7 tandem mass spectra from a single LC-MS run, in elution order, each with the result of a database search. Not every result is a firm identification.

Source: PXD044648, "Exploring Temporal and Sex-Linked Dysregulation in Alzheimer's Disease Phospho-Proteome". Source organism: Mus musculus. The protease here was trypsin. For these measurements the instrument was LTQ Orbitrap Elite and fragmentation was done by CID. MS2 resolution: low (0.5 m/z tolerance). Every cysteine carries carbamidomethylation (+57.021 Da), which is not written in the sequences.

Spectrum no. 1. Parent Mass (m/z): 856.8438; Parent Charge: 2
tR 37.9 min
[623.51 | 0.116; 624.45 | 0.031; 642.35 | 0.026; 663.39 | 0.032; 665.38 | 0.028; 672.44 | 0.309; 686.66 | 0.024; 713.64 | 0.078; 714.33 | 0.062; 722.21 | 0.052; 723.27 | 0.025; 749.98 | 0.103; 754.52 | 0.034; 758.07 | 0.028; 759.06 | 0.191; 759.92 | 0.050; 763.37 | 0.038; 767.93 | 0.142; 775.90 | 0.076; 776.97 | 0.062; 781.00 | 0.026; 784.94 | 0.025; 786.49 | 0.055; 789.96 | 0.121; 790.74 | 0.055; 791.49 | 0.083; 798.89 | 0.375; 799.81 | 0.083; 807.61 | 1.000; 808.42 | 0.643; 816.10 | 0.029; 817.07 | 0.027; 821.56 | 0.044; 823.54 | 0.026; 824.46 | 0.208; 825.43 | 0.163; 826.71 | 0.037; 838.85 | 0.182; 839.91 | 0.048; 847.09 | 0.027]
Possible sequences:
1. TST[Phospho]PVRS[Phospho]PGGSTMM[Oxidation]K, uncertain, 55%
2. TS[Phospho]TPVRS[Phospho]PGGSTMM[Oxidation]K, outside chance, 15%
3. T[Phospho]STPVRS[Phospho]PGGSTMM[Oxidation]K, outside chance, 10%
Identified fragments, assuming the first:
y8: 824.46
y12++: 672.44
b7-H3PO4: 791.49
precursor-H3PO4++: 807.61

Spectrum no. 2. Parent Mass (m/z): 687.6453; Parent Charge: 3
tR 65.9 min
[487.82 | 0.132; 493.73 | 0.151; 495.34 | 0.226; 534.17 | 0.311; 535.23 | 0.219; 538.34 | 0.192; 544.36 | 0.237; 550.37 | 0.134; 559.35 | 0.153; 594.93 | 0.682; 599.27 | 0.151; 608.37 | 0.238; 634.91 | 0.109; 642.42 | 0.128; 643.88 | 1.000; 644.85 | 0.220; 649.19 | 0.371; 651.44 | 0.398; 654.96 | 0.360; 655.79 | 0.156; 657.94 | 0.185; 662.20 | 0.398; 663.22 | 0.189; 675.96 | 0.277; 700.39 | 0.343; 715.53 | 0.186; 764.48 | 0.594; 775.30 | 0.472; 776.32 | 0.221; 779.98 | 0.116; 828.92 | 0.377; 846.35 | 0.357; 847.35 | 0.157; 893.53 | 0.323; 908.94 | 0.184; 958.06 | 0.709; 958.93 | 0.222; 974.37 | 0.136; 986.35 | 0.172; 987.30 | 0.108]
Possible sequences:
1. RSYSS[Phospho]PDITQALQEEEK, uncertain, 50%
2. RS[Phospho]YSSPDITQALQEEEK, outside chance, 35%
3. RSYS[Phospho]SPDITQALQEEEK, outside chance, 10%
From protein: Ubiquitin carboxyl-terminal hydrolase 8 (Usp8, Q80U87)
Identified fragments, assuming the first:
y4: 534.17
y5 +Q: 662.20
y6 +L: 775.30
y7 +A: 846.35
y8 +Q: 974.37
y8++: 487.82
y9++ +T: 538.34
b8: 986.35
b8++: 493.73
b9++ +T: 544.36
b10++ +Q: 608.37
b11++ +A: 643.88
b12++ +L: 700.39
b13++ +Q: 764.48
b14++ +E: 828.92
b15++ +E: 893.53
b16++ +E: 958.06
b9-H3PO4++: 495.34
b10-H3PO4++: 559.35
b10-H2O++: 599.27
b11-H2O++: 634.91
b12-H3PO4++: 651.44
b13-H3PO4++: 715.53
b14-H3PO4++: 779.98
b16-H3PO4++: 908.94
y10++ or b11-H3PO4++: 594.93
precursor-H3PO4+++: 654.96
y5 isotope: 663.22
y6 isotope: 776.32
y7 isotope: 847.35
b8 isotope: 987.30

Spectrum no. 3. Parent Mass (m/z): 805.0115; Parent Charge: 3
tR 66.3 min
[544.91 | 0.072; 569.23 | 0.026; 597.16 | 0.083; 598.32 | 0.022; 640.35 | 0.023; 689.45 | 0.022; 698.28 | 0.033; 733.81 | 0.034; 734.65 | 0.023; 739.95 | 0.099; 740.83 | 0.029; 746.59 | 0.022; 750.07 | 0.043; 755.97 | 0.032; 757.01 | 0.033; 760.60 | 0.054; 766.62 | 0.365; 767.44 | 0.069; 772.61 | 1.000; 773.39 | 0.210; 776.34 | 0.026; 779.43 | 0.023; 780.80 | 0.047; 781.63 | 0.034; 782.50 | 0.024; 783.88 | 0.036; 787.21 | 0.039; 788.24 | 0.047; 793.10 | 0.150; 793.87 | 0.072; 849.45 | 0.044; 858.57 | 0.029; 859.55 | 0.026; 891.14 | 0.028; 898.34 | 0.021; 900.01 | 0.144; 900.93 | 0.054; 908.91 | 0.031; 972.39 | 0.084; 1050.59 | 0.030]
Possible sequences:
1. RDYGEELRS[Phospho]PMTSLTPGES[Phospho]K, uncertain, 60%
2. RDYGEELRS[Phospho]PMTSLT[Phospho]PGESK, outside chance, 5%
Identified fragments, assuming the first:
y5: 597.16
y6 +T: 698.28
y8 +SL: 898.34
b18++: 1050.59
y13-H2O++: 766.62
b9-H3PO4++: 544.91
b15-H2O++: 900.01
precursor-H3PO4+++: 772.61
y5 isotope: 598.32

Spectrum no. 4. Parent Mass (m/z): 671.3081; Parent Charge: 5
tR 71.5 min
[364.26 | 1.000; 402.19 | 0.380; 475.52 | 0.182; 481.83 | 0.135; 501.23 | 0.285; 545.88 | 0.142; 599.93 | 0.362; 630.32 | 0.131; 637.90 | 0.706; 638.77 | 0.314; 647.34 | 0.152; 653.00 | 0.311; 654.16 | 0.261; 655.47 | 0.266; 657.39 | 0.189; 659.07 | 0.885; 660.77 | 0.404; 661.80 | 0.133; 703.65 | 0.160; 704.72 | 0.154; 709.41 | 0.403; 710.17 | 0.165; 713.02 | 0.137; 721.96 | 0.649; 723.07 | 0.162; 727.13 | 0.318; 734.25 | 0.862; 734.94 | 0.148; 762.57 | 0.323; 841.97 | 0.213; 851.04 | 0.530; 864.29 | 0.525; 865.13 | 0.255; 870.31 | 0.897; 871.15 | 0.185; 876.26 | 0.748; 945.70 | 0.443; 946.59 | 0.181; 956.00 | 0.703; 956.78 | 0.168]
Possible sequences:
1. LDGETASDSES[Phospho]RAETAPLPTSVDDTPEVLNR, outside chance, 35%
2. LDGETAS[Phospho]DSESRAETAPLPTSVDDTPEVLNR, outside chance, 15%
3. LDGETASDS[Phospho]ESRAETAPLPTSVDDTPEVLNR, outside chance, 15%
4. LDGETASDSESRAET[Phospho]APLPTSVDDTPEVLNR, outside chance, 10%
Identified fragments, assuming the first:
y3 +LNR: 402.19
y4 +V: 501.23
y5 +E: 630.32
y6 +P: 727.13
y6++: 364.26
b9: 876.26
b16++: 851.04
b18++ +PL: 956.00
b16-H2O++: 841.97

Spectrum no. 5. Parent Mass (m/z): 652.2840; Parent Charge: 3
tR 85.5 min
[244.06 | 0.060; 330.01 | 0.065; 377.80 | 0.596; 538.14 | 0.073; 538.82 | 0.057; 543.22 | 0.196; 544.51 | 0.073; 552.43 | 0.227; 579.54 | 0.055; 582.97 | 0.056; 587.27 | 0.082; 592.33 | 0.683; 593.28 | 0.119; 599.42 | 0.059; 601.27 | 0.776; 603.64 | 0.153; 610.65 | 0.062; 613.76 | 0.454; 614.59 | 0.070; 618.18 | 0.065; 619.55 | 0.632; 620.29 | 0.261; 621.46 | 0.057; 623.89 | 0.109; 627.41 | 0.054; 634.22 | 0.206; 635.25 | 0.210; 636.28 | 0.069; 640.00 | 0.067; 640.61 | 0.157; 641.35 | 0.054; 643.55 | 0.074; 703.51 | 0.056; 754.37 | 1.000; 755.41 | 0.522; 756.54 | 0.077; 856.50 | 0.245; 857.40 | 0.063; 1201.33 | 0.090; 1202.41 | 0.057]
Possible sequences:
1. SGS[Phospho]AS[Phospho]PAPGDTLPWNLPK, uncertain, 40%
2. S[Phospho]GSAS[Phospho]PAPGDTLPWNLPK, uncertain, 40%
3. S[Phospho]GS[Phospho]ASPAPGDTLPWNLPK, outside chance, 10%
Identified fragments, assuming the first:
y2 +PK: 244.06
y6: 754.37
y6++: 377.80
y13++: 703.51
b12: 1201.33
b12++: 601.27
b16++: 856.50
b7-H3PO4: 620.29
b12-H3PO4++: 552.43
b12-H2O++: 592.33
b7-H3PO4 isotope: 621.46
y6 isotope: 755.41
b12 isotope: 1202.41

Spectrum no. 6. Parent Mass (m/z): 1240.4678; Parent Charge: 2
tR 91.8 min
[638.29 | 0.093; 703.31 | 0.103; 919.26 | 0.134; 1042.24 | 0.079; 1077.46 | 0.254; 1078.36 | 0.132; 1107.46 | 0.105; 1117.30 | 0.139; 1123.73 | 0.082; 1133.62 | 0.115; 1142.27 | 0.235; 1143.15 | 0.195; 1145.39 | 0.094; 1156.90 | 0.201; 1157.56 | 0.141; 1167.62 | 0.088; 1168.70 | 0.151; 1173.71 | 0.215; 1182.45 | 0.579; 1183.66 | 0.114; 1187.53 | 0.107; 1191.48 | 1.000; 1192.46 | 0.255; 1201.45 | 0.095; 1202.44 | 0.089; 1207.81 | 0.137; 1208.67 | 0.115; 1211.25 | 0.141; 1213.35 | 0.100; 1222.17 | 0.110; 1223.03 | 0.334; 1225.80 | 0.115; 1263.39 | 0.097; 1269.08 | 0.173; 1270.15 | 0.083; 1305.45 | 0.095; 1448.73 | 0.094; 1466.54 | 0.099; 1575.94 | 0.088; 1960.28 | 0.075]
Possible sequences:
1. S[Phospho]FFTDGSLDS[Phospho]WGTSEDADAPSK, outside chance, 15%
2. S[Phospho]FFTDGS[Phospho]LDSWGTSEDADAPSK, outside chance, 10%
3. SFFTDGS[Phospho]LDS[Phospho]WGTSEDADAPSK, outside chance, 10%
4. S[Phospho]FFT[Phospho]DGSLDSWGTSEDADAPSK, outside chance, 5%
Identified fragments, assuming the first:
y7: 703.31
y9 +SE: 919.26
y11 +GT: 1077.46
y12 +W: 1263.39
y21++: 1156.90
b11-H3PO4: 1305.45
precursor-H3PO4++: 1191.48
y11 isotope: 1078.36

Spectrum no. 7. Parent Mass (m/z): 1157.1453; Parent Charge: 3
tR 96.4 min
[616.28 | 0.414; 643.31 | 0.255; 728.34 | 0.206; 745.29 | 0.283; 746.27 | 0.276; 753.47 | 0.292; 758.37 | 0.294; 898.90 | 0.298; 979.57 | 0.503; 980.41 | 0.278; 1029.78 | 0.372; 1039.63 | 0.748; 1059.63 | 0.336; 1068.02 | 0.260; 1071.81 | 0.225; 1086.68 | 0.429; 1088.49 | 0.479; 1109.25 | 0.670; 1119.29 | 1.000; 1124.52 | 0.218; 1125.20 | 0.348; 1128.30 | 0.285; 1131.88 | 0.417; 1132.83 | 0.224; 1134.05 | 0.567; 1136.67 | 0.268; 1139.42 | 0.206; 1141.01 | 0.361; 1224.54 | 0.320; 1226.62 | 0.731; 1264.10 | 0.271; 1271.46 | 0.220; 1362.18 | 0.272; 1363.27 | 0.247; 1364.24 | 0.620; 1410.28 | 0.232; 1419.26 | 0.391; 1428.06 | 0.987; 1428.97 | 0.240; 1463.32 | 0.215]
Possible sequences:
1. DTVNNVDTS[Phospho]SSDFTMLQEMEEASLEPENEK, outside chance, 15%
2. DTVNNVDTSSS[Phospho]DFTMLQEMEEASLEPENEK, outside chance, 10%
3. DTVNNVDTSS[Phospho]SDFTMLQEMEEASLEPENEK, outside chance, 10%
4. DTVNNVDT[Phospho]SSSDFTMLQEMEEASLEPENEK, outside chance, 5%
Identified fragments, assuming the first:
y5: 616.28
y6 +E: 745.29
b6: 643.31
b7 +D: 758.37
b25++: 1428.06
y6-NH3: 728.34
precursor-H3PO4+++: 1124.52